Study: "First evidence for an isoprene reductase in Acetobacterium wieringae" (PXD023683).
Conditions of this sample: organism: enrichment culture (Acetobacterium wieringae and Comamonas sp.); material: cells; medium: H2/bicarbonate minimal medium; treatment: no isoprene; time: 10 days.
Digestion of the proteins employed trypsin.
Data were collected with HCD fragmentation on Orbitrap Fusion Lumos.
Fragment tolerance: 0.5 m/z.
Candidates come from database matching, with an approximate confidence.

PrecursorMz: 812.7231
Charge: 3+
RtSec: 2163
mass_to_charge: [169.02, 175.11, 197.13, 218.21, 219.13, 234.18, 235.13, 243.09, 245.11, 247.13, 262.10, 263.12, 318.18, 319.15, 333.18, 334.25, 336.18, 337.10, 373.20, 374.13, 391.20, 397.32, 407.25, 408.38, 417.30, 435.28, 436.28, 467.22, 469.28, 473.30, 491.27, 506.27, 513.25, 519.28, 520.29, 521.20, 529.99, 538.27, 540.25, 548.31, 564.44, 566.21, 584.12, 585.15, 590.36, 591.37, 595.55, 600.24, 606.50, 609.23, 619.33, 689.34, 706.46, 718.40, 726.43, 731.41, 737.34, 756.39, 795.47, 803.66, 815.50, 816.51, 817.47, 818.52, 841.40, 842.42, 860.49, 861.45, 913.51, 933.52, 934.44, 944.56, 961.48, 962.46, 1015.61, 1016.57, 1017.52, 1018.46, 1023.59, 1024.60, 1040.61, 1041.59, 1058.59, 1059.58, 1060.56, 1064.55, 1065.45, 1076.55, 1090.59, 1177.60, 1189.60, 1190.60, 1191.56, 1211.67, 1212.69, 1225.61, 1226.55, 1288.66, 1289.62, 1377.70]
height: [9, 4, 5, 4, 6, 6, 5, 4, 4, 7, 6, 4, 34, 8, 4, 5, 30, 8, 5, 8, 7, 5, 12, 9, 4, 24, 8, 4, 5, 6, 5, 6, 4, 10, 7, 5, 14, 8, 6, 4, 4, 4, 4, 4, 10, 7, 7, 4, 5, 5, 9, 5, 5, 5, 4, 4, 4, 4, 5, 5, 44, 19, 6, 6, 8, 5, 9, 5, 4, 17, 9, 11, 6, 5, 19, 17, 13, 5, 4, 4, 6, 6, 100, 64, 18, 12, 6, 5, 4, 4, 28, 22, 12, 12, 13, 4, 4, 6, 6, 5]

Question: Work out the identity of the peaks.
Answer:
m/z 175.11: y1+
m/z 234.18: a2+
m/z 245.11: b2-NH3+
m/z 262.10: b2+
m/z 373.20: b3-H2O+
m/z 374.13: b3-NH3+
m/z 391.20: b3+
m/z 506.27: y4+
m/z 538.27: b4+
m/z 606.50: y11++
m/z 609.23: b5+
m/z 619.33: y5+
m/z 718.40: y6+
m/z 737.34: b6+
m/z 815.50: y7+
m/z 816.51: y7+ 13C
m/z 944.56: y8+
m/z 1015.61: y9+
m/z 1023.59: y18++
m/z 1211.67: y11+
m/z 1225.61: b10+

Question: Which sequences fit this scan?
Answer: NFEFAQTEEEPVAEPVLTTER [secure]